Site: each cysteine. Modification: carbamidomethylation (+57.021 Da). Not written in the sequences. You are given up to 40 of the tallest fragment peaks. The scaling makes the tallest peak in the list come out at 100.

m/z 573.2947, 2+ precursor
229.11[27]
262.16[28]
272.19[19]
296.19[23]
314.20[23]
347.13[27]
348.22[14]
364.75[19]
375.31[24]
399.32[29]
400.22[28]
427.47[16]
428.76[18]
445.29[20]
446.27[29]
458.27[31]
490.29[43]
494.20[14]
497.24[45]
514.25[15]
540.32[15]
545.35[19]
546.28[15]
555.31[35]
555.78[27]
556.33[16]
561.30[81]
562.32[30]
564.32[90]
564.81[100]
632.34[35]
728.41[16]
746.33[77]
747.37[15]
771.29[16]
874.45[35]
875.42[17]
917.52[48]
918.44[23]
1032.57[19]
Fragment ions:
  262.16 y(2)
  272.19 b(3)
  375.31 y(3)
  400.22 b(4)
  490.29 y(4)
  494.20 y(9)(2+)
  497.24 b(5)-17
  514.25 b(5)
  561.30 y(5)
  562.32 y(5) isotope
  564.32 p-18(2+)
  632.34 y(6)
  728.41 y(7)-18
  746.33 y(7)
  747.37 y(7) isotope
  771.29 b(8)
  874.45 y(8)
  875.42 y(8) isotope
Candidates, best first:
1. TGLQNAADISR (prob. 99%)
Elemental formula: C46H80N16O18; Theoretical neutral mass: 1144.5836 Da; Error: -7.7 ppm; Explained intensity: 51%; Bonds covered: 8 of 10; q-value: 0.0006; Protein match: BUD13 homolog (AB1Y20_003135, A0AB34JCZ5); Protein positions: 307-317; Taxon: Prymnesium parvum; Measured neutral mass: 1144.575 Da; Order taken from the database: T1-G2, S10-R11

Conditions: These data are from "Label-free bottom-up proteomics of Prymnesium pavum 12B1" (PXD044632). The sample comes from Prymnesium parvum. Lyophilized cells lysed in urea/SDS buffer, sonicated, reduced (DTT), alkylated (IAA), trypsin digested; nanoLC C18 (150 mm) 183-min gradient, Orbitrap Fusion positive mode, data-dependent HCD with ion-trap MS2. Recorded for this sample: strain: 12B1; material: lyophilized cell pellet; extract: tryptic peptides (urea/SDS lysate). Peptides were produced with trypsin as the protease. Instrument: Orbitrap Fusion, CID. Fragment tolerance: 0.5 m/z.